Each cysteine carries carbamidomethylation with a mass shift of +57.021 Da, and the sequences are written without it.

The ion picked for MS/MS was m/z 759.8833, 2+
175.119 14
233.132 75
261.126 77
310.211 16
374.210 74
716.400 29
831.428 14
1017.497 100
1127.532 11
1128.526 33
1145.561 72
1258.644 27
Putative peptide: M(+15.99)LIQGEDAQQTIR [confident]
PTMs: oxidation on M1
Elemental formula: C62H107N19O23S
Calculated monoisotopic mass: 1517.7508 Da
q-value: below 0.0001
Measured neutral mass: 1517.752 Da
Residues whose order the peaks leave open: M1-L2, G5-E6, A8-I12
Marked peaks: 175.12 (y1); 233.13 (a2); 261.13 (b2); 310.21 (b3-CH4SO); 374.21 (b3); 716.40 (y6); 831.43 (y7); 1017.50 (y9); 1127.53 (y10-H2O); 1128.53 (y10-NH3); 1145.56 (y10); 1258.64 (y11)

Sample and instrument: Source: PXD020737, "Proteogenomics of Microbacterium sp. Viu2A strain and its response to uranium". This one is from Microbacterium sp. The sample: strain: Viu2A. The peptides come from proteins digested with trypsin. Spectrometer: Q Exactive HF.